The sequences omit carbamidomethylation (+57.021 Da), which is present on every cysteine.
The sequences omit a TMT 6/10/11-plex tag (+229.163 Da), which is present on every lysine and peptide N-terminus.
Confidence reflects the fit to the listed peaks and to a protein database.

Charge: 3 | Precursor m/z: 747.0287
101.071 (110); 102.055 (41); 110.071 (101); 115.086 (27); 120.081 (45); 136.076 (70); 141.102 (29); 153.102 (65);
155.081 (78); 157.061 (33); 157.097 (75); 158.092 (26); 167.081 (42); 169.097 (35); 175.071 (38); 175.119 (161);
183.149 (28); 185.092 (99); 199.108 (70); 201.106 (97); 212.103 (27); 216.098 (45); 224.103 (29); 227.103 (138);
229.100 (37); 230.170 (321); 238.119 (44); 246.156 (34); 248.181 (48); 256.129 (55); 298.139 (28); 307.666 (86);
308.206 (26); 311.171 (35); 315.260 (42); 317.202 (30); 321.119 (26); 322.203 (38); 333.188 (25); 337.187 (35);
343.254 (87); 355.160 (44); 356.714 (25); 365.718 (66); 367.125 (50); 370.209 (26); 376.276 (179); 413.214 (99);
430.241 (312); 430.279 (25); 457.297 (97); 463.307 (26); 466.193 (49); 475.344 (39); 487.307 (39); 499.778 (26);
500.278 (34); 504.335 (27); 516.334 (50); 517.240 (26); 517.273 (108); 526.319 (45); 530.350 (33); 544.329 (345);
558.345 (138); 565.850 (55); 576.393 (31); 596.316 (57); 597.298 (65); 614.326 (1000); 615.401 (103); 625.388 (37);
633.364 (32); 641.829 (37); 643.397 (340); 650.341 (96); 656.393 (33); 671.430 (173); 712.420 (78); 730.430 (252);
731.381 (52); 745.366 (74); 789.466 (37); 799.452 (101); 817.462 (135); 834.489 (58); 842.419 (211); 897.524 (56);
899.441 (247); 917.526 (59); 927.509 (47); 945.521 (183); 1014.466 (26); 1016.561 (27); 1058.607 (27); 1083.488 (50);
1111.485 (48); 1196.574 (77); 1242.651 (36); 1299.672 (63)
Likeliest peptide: INSVSSQLS(+79.97)DGPMPSPSAR
Reliability: 99%
Elemental formula: C87[13C]4H153N25[15N]O35PS
Monoisotopic mass: 2238.0555 Da
Precursor mass error: +3.9 ppm
Matched intensity: 70%
Bond coverage: 18 of 18
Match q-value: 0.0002
Protein match: Receptor-type tyrosine-protein phosphatase N2 (Ptprn2, Q63475)
Location: 679-697
Organism: Rattus norvegicus
Neutral mass: 2238.064 Da
Order not fixed by the main ion series: none
Matched peaks: y6 (614.326) | b3 (544.329) | b4 (643.397) | cleaved tag (230.170) | y4 (430.241) | b5 (730.430) | y9 (899.441) | y8 (842.419) | b7 (945.521) | y1 (175.119) | b6 (817.462) | Imm-Q (101.071) | y5 (517.273) | a4 (615.401) | b6-H2O (799.452) | int(PS) (185.092) | y4-NH3 (413.214) | b2 (457.297) | int(PM-CO) (201.106) | b1 (343.254) | y6^2 (307.666) | int(GP) (155.081) | b5-H2O (712.420) | y12-H3PO4 (1196.574) | int(PS-CO) (157.097) | y7 (745.366) | y6-NH3 (597.298) | b11-H3PO4 (1299.672) | a7 (917.526) | y6-H2O (596.316) | int(PSA) (256.129) | y11-H3PO4 (1083.488) | a3 (516.334) | b7-H2O (927.509) | b3-H2O (526.319) | int(SQ) (216.098) | int(PSA-H2O) (238.119) | int(PS-H2O) (167.081) | a1 (315.260) | int(SS) (175.071) | b4-H2O (625.388) | a6 (789.466) | int(PM) (229.100) | b10-H3PO4 (1242.651) | y2 (246.156) | int(SS-H2O) (157.061) | b8 (1058.607) | y1-NH3 (158.092) | y10 (1014.466) | y3 (333.188)

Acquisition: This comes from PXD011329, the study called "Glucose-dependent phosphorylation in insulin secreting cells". Species: Rattus norvegicus. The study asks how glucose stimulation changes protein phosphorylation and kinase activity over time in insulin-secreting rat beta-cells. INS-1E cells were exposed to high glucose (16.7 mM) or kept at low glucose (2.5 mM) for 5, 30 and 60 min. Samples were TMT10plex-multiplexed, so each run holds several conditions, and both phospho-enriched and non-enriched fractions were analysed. The sample: strain: INS-1E; material: cell lysate; medium: Krebs-Ringer bicarbonate HEPES buffer; extract: TiO2 phosphopeptide-enriched; multiplexed conditions: high glucose 16.7 mM and low glucose 2.5 mM at 5, 30 and 60 min. The sample was digested using trypsin. MS used: LTQ Orbitrap Elite.